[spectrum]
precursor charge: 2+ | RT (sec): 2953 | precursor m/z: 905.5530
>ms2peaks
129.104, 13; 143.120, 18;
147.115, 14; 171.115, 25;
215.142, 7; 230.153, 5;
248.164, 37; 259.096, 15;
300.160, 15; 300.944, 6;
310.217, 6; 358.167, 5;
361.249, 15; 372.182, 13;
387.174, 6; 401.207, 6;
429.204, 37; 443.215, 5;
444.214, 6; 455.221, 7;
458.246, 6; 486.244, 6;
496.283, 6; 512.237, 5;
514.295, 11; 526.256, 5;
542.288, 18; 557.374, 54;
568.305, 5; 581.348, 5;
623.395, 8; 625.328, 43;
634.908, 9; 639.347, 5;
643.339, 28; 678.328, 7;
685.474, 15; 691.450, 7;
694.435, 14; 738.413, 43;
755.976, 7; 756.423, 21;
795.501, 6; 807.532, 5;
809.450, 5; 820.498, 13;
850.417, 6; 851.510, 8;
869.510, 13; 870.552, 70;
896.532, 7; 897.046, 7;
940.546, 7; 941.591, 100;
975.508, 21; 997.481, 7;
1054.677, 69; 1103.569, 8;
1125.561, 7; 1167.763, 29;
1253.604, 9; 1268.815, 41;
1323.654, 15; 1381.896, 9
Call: AVEELTLIAGQKPVITK, confident, 99%
Molecular formula: C82H144N20O25
Precursor mass error: +16.7 ppm
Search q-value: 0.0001
Protein: Large ribosomal subunit protein uL5 (rplE, A0A1D2KUG4)
Protein positions: 53-69
Identified fragments: 129.104 = y1-H2O | 143.120 = a2 | 147.115 = y1 | 171.115 = b2 | 215.142 = int LT | 230.153 = y2-H2O | 248.164 = y2 | 259.096 = int EE | 300.160 = b3 | 310.217 = int PVI | 358.167 = int VEE | 361.249 = y3 | 372.182 = int EEL | 401.207 = a4 | 429.204 = b4 | 514.295 = a5 | 542.288 = b5 | 557.374 = y5 | 625.328 = b6-H2O | 634.908 = y12^2 | 643.339 = b6 | 685.474 = y6 | 691.450 = y13^2 | 738.413 = b7-H2O | 755.976 = y14^2 | 756.423 = b7 | 820.498 = y15^2 | 869.510 = b8 | 870.552 = y8 | 940.546 = b9 | 941.591 = y9 | 1054.677 = y10 | 1167.763 = y11 | 1268.815 = y12 | 1381.896 = y13
Likely co-fragmented peptide: MPSAVGYQPTLATEMGR (2+, m/z 904.95): 387.174 = b4 | 486.244 = b5 | 975.508 = y9 | 1103.569 = y10 | 1323.654 = y12

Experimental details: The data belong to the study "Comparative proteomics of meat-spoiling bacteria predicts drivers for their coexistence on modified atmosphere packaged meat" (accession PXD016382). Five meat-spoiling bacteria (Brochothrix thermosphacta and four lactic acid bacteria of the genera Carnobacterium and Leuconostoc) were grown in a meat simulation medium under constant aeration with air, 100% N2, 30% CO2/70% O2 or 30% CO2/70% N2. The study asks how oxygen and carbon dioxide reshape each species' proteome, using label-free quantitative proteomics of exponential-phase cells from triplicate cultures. The sample: material: bacterial cells; medium: meat simulation medium; time: exponential growth phase. Digestion enzyme: trypsin. Run on Q Exactive HF-X, fragmented with HCD.